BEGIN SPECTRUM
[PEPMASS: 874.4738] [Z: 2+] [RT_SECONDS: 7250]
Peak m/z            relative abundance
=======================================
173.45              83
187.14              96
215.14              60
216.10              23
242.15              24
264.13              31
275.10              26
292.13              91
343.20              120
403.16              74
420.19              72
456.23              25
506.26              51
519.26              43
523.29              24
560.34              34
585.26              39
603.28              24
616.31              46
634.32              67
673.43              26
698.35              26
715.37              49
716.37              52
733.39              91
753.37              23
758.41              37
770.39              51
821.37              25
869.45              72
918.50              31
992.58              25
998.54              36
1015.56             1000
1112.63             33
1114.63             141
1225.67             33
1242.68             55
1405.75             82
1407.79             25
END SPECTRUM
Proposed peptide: TLQYQVPGGMLSNLVK
Probability: 0.99
Next best: -
Elemental formula: C78H130N20O23S
Calculated mass: 1746.9338 Da
Precursor mass error: -0.5 ppm
Matched intensity: 78%
Cleavages seen: 8 of 15
Residues whose order the peaks leave open: T1-L2, G8-M10, S12-K16
Fragment matches:
* 187.14 = a2
* 215.14 = b2
* 242.15 = internal LQ
* 264.13 = internal QY-CO
* 292.13 = internal QY
* 343.20 = b3
* 420.19 = internal QYQ
* 456.23 = internal PGGML
* 506.26 = b4
* 560.34 = y5
* 616.31 = b5-H2O
* 634.32 = b5
* 673.43 = y6
* 715.37 = b6-H2O
* 733.39 = b6
* 758.41 = y14-H2O^2+
* 869.45 = b8-H2O
* 918.50 = y9
* 1015.56 = y10
* 1114.63 = y11
* 1242.68 = y12
* 1405.75 = y13

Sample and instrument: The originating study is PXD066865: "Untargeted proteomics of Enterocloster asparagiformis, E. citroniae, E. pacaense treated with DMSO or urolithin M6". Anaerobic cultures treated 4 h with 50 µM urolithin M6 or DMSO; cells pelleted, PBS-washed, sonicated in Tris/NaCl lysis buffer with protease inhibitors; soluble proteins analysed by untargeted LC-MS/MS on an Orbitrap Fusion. Experimental condition: material: cell lysate; treatment: vehicle (DMSO); time: 4 h. Proteolytic enzyme: trypsin. The data come from Orbitrap Fusion.